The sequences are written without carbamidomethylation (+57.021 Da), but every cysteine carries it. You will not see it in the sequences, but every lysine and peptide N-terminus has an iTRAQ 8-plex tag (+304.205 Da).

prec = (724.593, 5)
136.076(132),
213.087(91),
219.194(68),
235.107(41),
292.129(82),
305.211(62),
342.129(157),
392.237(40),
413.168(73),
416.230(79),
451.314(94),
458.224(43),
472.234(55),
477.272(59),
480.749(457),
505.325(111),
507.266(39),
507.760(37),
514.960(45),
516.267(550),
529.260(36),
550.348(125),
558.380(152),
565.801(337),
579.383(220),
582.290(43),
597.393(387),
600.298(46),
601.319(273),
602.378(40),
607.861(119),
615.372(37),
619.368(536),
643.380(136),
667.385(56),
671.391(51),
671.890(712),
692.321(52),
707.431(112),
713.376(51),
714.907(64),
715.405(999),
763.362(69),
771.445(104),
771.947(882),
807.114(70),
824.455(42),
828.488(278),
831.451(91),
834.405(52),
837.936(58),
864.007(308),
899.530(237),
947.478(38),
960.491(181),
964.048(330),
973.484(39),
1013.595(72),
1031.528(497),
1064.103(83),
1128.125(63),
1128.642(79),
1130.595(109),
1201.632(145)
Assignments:
136.076 imm Y
213.087 internal PD
235.107 internal AY
292.129 internal AYG
305.211 intact tag
342.129 internal PDE
413.168 internal PDEA
451.314 y1
477.272 y8^3+
505.325 b2
550.348 y4^2+
607.861 y5^2+
619.368 b3
643.380 y6^2+
667.385 y3
671.890 y7^2+
715.405 y8^2+
771.947 y9^2+
828.488 y10^2+
831.451 b5
864.007 y11^2+
899.530 y12^2+
960.491 b6
964.048 y13^2+
1031.528 b7
1064.103 y15^2+
1128.125 y17^2+
1130.595 b8
1201.632 b9
Top candidate: SINPDEAVAYGATVQ[+0.9840]AAILSGADKSEK
Conf.: 98%
PTMs: deamidation on Q15 | Formula: C137[13C]21H260N39[15N]3O53 | Explained intensity: 63% | Cleavages seen: 21 of 26 | Neutral mass: 3617.929 Da

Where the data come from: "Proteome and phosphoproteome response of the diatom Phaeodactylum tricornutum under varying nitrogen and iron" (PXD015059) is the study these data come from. Species of origin: Phaeodactylum tricornutum. The sample: material: cells. enzyme=trypsin. Instrument | LTQ Orbitrap Velos.